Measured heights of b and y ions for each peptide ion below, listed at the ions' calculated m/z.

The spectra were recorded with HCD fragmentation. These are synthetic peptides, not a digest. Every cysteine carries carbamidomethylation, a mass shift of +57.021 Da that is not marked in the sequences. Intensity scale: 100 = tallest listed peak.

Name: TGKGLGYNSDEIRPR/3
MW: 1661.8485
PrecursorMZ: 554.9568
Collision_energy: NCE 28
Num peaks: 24
159.076 3 b2
175.119 1 y1
271.182 8 y4(2+)
272.172 2 y2
287.171 6 b3
335.703 9 y5(2+)
344.193 6 b4
436.733 1 y7(2+)
439.722 1 b9(2+)
457.277 7 b5
493.754 2 y8(2+)
514.298 1 b6
541.357 2 y4
575.286 7 y9(2+)
603.797 44 y10(2+)
660.339 19 y11(2+)
670.399 1 y5
688.849 100 y12(2+)
696.349 2 b13(2+)
744.876 1 b14(2+)
752.897 7 y13(2+)
781.408 3 y14(2+)
993.464 1 b10
1122.506 1 b11

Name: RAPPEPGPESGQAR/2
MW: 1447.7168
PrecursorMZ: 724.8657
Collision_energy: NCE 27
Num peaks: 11
175.119 20 y1
228.146 47 b2
518.268 44 y5
551.294 100 b5
611.297 27 y12(2+)
898.438 91 y9
931.463 36 b9
1203.575 10 b12
1221.586 34 y12
1274.612 16 b13
1292.623 26 y13

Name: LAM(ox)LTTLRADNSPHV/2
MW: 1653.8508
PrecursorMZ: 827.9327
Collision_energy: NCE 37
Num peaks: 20
118.086 5 y1
185.128 62 b2
255.145 99 y2
332.164 51 b3
352.198 100 y3
439.230 8 y4
546.296 6 b5
553.273 21 y5
555.289 9 y10(2+)
605.812 8 y11(2+)
662.354 6 y12(2+)
769.393 8 b14(2+)
895.438 10 y8
1008.522 11 y9
1102.593 15 b10
1109.570 31 y10
1210.617 47 y11
1216.635 6 b11
1303.667 28 b12
1323.702 26 y12

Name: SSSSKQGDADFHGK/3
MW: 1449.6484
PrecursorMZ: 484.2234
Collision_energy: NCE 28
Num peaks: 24
147.113 8 y1
175.071 27 b2
204.134 9 y2
244.634 3 y4(2+)
302.148 1 y5(2+)
337.666 15 y6(2+)
341.193 4 y3
389.172 2 b8(2+)
423.691 3 y8(2+)
487.720 3 y9(2+)
488.262 12 y4
551.767 12 y10(2+)
595.283 19 y11(2+)
603.289 18 y5
605.289 4 b6
638.799 100 y12(2+)
662.310 3 b7
674.326 14 y6
682.315 32 y13(2+)
777.337 4 b8
789.353 3 y7
846.374 10 y8
963.401 2 b10
974.433 7 y9